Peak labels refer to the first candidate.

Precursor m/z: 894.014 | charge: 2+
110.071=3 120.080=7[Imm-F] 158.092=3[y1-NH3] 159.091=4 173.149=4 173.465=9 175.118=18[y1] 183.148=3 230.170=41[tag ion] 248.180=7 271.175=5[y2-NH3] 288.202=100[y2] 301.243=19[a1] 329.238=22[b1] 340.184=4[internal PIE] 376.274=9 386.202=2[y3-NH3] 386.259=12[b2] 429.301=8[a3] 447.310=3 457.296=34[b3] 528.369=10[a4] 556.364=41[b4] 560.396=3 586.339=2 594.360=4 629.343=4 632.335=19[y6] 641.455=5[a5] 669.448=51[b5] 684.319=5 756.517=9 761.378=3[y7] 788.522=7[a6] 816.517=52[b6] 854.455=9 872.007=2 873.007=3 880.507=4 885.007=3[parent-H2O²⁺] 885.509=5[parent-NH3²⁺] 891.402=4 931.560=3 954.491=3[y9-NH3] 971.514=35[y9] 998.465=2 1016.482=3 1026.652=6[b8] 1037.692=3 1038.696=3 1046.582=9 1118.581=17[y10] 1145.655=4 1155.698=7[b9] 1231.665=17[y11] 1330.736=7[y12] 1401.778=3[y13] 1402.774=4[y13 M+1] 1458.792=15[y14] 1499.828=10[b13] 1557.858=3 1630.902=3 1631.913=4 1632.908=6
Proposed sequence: [TMT6plex]-VGAVLFPIEGTADLR (confidence 99%)
Mods: a TMT 6/10/11-plex tag on the N-terminus | Explained intensity: 81% | Backbone bonds with an ion: 10 of 14 | Protein: Putative transporter protein (CTHT_0038510, G0S8L5) | Protein positions: 2-16 | Species: Chaetomium thermophilum

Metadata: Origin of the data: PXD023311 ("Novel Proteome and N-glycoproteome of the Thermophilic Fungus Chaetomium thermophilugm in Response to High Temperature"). The analysed material came from Thermochaetoides thermophila. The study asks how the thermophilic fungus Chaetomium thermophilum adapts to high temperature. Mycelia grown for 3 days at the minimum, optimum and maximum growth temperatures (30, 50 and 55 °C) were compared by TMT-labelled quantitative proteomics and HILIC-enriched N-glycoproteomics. Conditions of this sample: strain: CGMCC 3.17990; material: mycelium; medium: CCM medium; time: 3 days growth; temperature: 30, 50 and 55 °C mixed in one TMT set; fraction: 11. Cleavage enzyme: trypsin. MS instrument: Q Exactive Plus | fragmentation: HCD.